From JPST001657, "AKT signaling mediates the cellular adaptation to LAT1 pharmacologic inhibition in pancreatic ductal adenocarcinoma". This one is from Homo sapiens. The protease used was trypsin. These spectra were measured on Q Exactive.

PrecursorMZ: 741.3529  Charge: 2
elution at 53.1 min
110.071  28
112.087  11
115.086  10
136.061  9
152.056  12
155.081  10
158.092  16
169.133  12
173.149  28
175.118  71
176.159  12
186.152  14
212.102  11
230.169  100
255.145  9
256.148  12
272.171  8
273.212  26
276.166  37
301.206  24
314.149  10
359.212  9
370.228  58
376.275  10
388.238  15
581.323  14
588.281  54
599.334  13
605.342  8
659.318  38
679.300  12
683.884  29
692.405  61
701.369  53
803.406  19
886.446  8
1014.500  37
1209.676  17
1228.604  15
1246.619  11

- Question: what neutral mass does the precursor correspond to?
  Computed: 1480.691 Da. Method: (m/z − 1.00728) × 2.

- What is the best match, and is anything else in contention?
  - (+229.16)-AS(+79.97)PNPVAMETR [very high]

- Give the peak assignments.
  - y(1) +R, 175.118
- y(2) +T, 276.166
- y(7), 803.406
- y(9) +PN, 1014.500
- b(1) +(+229.16)-A, 301.206
- b(4) +S(+79.97)PN, 679.300
- y(1)-NH3, 158.092
- b(2)-H3PO4, 370.228
- b(4)-H3PO4, 581.323
- a(1), 273.212
- imm R-NH3, 112.087
- intact tag, 230.169

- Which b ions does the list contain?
  b1 and b4.

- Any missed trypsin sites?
  It has none.